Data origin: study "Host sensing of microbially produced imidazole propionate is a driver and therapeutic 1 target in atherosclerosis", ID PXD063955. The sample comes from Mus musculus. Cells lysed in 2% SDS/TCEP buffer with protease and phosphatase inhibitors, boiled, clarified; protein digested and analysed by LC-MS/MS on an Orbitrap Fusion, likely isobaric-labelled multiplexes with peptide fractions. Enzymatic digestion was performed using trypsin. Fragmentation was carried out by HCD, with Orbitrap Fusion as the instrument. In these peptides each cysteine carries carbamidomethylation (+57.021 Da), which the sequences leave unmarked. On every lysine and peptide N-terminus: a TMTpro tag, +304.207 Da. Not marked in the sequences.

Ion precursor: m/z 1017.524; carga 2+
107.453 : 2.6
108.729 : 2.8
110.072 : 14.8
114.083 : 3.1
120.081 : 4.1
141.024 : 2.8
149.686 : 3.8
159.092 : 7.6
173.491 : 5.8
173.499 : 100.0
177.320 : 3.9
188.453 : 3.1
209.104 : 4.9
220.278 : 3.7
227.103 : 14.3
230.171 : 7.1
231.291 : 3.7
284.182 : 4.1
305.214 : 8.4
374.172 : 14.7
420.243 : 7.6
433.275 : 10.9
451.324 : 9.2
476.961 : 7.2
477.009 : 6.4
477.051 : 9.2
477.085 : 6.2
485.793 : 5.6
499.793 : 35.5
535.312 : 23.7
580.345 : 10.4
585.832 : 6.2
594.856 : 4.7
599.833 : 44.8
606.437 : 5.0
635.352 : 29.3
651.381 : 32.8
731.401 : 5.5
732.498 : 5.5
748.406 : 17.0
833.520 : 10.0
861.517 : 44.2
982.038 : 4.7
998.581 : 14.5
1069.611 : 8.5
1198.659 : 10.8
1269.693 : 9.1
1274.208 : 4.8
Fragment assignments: 433.275 is b1; 580.345 is b2; 651.381 is b3; 861.517 is b5; 998.581 is b6; 1069.611 is b7; 535.312 is b7++; 1198.659 is b8; 599.833 is b8++; 1269.693 is b9; 635.352 is b9++; 748.406 is b11++; 374.172 is y3-H2O; 731.401 is b4-NH3; 833.520 is a5; 209.104 is HA internal; 227.103 is PE internal; 110.072 is H immonium; 120.081 is F immonium; 305.214 is intact tag
Candidate: QFAPIHAEAPEFIEM
Confidence: 99%
Modified residues: only the fixed ones
Chemical formula: C88[13C]7H141N19[15N]2O26S
Intensity explained: 55%
Source protein: ATP synthase F(1) complex catalytic subunit beta, mitochondrial (Atp5f1b, P56480)
Protein positions: 162-176
Observed mass: 2033.033 Da
Order not shown by the fragments: P4-I5, P10-E11, F12-M15